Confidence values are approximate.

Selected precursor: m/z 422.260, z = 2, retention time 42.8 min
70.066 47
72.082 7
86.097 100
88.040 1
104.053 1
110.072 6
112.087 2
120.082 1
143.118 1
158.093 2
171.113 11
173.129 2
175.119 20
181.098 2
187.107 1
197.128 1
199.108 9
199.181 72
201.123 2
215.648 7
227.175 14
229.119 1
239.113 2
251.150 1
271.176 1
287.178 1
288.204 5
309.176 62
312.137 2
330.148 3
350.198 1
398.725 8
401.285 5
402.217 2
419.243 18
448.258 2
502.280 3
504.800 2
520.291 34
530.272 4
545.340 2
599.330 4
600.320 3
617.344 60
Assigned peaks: y1 175.12, y2 288.20, y3 419.24, y4 520.29, y5 617.34, y5++ 309.18, b2 227.18, y1-NH3 158.09, y2-NH3 271.18, y3-NH3 402.22, y4-H2O 502.28, y5-H2O 599.33, y5-NH3 600.32, a2 199.18, int. PT-CO 171.11, int. PT-H2O 181.10, int. PT 199.11, int. PTM-H2O 312.14, int. PTM 330.15, imm(P) 70.07, imm(L/I) 86.10, imm(M) 104.05, imm(R-NH3) 112.09
Possible identities:
* LLPTMLR, 0.99
Mods: none; Molecular formula: C38H70N10O9S; Theoretical neutral mass: 842.5048 Da; Intensity explained: 89%; Backbone bonds with an ion: 5 of 6; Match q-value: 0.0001; Protein: Glycosyl transferase (FRAAL1237, Q0RRC2); Observed mass: 842.505 Da; Stretches of unproven order: none

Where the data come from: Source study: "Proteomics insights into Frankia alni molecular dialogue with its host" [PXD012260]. Species: Frankia alni ACN14a. Recorded for this sample: strain: ACN14a. Digestion protease: trypsin. Recorded on Q Exactive.